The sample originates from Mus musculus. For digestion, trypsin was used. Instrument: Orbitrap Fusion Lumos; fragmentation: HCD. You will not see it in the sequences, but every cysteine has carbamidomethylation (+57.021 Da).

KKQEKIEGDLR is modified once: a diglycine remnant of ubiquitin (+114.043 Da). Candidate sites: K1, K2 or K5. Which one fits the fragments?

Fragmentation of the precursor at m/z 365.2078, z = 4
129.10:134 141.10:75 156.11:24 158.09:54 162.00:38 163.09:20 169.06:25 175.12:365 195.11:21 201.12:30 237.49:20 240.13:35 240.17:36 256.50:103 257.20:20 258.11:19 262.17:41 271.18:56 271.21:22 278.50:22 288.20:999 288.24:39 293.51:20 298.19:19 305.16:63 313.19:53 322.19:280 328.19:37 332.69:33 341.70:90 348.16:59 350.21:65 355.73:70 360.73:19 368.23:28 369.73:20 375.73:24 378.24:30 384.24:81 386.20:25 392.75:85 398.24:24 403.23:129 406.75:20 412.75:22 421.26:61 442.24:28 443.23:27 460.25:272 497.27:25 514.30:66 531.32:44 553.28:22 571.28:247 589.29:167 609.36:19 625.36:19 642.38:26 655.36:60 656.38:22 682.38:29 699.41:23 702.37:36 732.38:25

Ion evidence (b2²⁺ at 129.10, b2 at 257.20 and b4 at 514.30) fits K5, not K2. What is seen for b2²⁺ at 129.10, b2 at 257.20 and b4 at 514.30 fits K5 and does not fit K1. The modification is placed on K5, which gives KKQEK[+114.0429]IEGDLR.

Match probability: 99%
Assigned peaks:
b2²⁺: 129.10
y1-NH3: 158.09
y1: 175.12
b2-NH3: 240.17
b2: 257.20
int(QE): 258.11
y2-NH3: 271.18
y2: 288.20
b3-NH3: 368.23
y3-NH3: 386.20
y3: 403.23
y4-H2O: 442.24
y4-NH3: 443.23
y4: 460.25
b4-NH3: 497.27
b4: 514.30
y5-H2O: 571.28
y5: 589.29
y6: 702.37